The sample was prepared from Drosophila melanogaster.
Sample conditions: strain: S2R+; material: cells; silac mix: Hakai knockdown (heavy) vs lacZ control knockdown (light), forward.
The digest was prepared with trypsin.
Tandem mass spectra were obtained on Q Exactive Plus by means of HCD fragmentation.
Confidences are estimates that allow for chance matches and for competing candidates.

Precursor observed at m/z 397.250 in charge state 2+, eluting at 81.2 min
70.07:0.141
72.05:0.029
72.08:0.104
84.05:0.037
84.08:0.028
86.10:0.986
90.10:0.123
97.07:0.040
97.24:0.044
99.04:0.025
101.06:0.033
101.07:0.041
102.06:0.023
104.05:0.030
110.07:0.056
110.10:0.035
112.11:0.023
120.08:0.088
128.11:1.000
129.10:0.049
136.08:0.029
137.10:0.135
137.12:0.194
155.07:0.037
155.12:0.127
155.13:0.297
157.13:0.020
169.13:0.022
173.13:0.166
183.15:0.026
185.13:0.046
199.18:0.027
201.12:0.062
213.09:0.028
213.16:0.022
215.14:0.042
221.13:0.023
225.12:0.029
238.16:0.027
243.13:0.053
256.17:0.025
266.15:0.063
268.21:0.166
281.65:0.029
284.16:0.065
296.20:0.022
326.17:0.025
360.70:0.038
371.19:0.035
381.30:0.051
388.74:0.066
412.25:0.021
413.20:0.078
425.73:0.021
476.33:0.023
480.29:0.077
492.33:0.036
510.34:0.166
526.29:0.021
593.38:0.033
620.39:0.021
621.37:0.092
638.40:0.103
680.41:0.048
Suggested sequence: SPVELLK[+8.0142] [0.45]; or SPVELIK[+8.0142] [0.45]
Mass alone cannot separate the I and L versions.
Interpreted peaks (best match): {"70.07": "imm. P", "72.08": "imm. V", "84.05": "imm. E-H2O", "86.10": "imm. L/I", "102.06": "imm. E", "137.12": "y1-H2O", "155.13": "y1", "215.14": "int(EL-CO)", "225.12": "int(EL-H2O)", "243.13": "int(EL)", "256.17": "a3", "266.15": "b3-H2O", "268.21": "y2", "284.16": "b3", "326.17": "int(PVE)", "381.30": "y3", "388.74": "precursor-NH3++", "413.20": "b4", "492.33": "y4-H2O", "510.34": "y4", "526.29": "b5"}